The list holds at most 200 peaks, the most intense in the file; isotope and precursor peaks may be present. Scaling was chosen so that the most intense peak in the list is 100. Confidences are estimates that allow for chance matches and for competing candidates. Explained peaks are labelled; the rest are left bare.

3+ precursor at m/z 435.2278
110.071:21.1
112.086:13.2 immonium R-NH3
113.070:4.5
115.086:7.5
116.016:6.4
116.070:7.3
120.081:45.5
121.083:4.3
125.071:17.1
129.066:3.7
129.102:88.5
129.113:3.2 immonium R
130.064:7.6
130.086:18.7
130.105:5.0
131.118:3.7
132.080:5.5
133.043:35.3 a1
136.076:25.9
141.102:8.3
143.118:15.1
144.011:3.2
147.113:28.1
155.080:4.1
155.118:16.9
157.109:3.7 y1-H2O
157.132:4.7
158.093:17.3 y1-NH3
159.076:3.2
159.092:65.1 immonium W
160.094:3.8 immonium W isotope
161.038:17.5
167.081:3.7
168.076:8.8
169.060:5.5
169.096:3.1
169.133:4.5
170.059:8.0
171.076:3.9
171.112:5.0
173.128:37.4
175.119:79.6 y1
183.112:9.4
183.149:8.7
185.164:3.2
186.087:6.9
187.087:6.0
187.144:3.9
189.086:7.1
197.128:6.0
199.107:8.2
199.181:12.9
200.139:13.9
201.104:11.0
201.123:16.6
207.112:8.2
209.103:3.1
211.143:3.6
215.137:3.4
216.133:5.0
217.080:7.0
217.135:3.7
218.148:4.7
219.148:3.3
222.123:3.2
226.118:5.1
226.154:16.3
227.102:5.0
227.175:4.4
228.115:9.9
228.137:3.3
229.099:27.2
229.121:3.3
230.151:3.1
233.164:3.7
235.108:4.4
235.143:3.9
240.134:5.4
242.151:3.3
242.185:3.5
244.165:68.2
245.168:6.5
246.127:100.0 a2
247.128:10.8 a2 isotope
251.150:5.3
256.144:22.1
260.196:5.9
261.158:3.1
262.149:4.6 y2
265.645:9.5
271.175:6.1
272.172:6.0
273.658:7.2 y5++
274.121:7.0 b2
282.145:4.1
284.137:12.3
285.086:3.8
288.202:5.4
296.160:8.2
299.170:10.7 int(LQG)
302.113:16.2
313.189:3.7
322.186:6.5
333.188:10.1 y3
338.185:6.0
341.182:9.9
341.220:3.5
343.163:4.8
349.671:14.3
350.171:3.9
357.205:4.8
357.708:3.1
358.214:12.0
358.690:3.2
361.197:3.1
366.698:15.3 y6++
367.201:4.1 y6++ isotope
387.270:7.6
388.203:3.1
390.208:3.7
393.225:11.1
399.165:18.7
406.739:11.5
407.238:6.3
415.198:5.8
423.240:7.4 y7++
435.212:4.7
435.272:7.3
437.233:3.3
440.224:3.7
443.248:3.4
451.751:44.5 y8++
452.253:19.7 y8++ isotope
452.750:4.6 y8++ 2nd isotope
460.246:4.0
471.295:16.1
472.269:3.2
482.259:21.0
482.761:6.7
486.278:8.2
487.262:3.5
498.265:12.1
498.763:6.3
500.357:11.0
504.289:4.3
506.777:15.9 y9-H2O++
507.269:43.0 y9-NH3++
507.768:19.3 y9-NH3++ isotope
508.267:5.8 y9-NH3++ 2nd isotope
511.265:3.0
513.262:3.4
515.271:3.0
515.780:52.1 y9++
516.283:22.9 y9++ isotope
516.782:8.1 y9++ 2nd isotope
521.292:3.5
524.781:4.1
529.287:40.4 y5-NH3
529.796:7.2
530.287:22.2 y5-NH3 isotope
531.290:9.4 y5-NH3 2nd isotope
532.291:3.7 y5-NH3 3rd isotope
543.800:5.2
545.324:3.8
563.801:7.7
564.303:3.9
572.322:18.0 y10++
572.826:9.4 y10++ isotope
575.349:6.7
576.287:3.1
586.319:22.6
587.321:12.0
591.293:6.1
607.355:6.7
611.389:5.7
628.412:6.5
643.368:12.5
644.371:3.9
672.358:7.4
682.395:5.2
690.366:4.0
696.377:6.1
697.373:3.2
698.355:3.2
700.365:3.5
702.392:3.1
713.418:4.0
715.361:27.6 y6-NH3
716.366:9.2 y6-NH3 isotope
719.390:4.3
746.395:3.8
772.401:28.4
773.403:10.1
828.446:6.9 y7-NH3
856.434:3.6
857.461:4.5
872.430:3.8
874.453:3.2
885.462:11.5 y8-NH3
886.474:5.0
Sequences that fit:
#1 C(+57.02)LQGLWGRASR (prob. 99%)
Modified residues: carbamidomethylation on C1
Precursor mass error: +0.0 ppm
Explained intensity: 36%
Stretches of unproven order: G7-R8

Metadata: Fragmented using HCD. Origin: chemical peptide synthesis.